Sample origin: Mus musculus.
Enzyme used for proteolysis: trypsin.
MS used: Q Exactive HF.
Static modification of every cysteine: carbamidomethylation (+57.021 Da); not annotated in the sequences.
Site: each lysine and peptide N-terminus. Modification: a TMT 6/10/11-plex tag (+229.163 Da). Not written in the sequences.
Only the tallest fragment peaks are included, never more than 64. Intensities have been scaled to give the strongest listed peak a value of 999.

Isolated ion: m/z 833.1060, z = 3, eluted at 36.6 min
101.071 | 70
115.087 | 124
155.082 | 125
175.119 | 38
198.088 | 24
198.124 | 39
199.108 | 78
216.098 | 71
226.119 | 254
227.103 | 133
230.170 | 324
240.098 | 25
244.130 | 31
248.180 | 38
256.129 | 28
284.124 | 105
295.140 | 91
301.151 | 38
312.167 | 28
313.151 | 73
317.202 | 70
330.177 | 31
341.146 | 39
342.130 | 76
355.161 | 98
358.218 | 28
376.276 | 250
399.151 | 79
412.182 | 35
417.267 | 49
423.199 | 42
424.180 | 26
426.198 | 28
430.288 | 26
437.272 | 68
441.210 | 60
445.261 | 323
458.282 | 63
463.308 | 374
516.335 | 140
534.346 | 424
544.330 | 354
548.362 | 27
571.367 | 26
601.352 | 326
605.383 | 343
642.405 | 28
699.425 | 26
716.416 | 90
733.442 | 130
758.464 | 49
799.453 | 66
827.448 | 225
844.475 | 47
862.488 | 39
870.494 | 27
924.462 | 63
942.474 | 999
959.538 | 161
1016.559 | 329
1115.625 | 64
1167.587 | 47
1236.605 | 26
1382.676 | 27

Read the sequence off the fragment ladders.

The precursor ion (m/z 833.1060, charge 3+) has a neutral mass of 2496.296 Da.

The y ions, taken from the C-terminus, build up from water plus a proton (19.018):
y1 376.276: +357.258 = K(+229.16)
y2 463.308: +87.032 = S
y3 534.346: +71.038 = A
y4 605.383: +71.037 = A
y5 733.442: +128.059 = Q
y6 862.488: +129.046 = E
y7 959.538: +97.050 = P
y8 1016.559: +57.021 = G
y9 1115.625: +99.066 = V
Subtracting the last y ion from MH+: 1381.68 = residues left unassigned

b series, N-terminal end first, starting from the mass of a proton (1.007):
b1 317.202: +316.195 = S with the terminal +229.16
b2 445.261: +128.059 = Q
b3 544.330: +99.069 = V
b4 601.352: +57.022 = G
b6 827.448: +226.096 = tentatively E + P, order unknown
b7 942.474: +115.026 = D
b9 1167.587: +225.113 = tentatively P + Q, order unknown
b11 1382.676: +215.089 = tentatively N + T, or Q + S, order unknown

What the steps support is SQVG<gap 226.096>D<gap 225.113><gap 215.089>VGPEQAASK; they leave the rest open.

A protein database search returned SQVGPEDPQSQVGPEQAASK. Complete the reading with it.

226.096 Da is PE, whose residues add up to 226.095.
225.113 Da is PQ, whose residues add up to 225.111.
215.089 Da is SQ, whose residues add up to 215.091.
Peptide mass: 2496.286 Da (calculated).

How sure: 99%
Fragment assignments: {"101.071": "imm. Q", "155.082": "GP internal", "198.088": "QS-H2O internal", "198.124": "PQ-CO internal", "199.108": "PE-CO internal", "216.098": "QS internal", "226.119": "PQ internal", "227.103": "PE internal", "230.170": "whole tag", "284.124": "GPE internal", "295.140": "PQS-H2O internal", "313.151": "PQS internal", "317.202": "b1", "341.146": "DPQ internal", "342.130": "PED internal", "355.161": "PEQ internal", "358.218": "y5-H2O(2+)", "376.276": "y1", "399.151": "GPED internal", "412.182": "GPEQ internal", "417.267": "a2", "426.198": "PEQA internal", "441.210": "PQSQ internal", "445.261": "b2", "463.308": "y2", "516.335": "a3", "534.346": "y3", "544.330": "b3", "601.352": "b4", "605.383": "y4", "716.416": "y5-NH3", "733.442": "y5", "799.453": "a6", "827.448": "b6", "844.475": "y6-H2O", "862.488": "y6", "924.462": "b7-H2O", "942.474": "b7", "959.538": "y7", "1016.559": "y8", "1115.625": "y9", "1167.587": "b9", "1236.605": "b10-H2O", "1382.676": "b11"}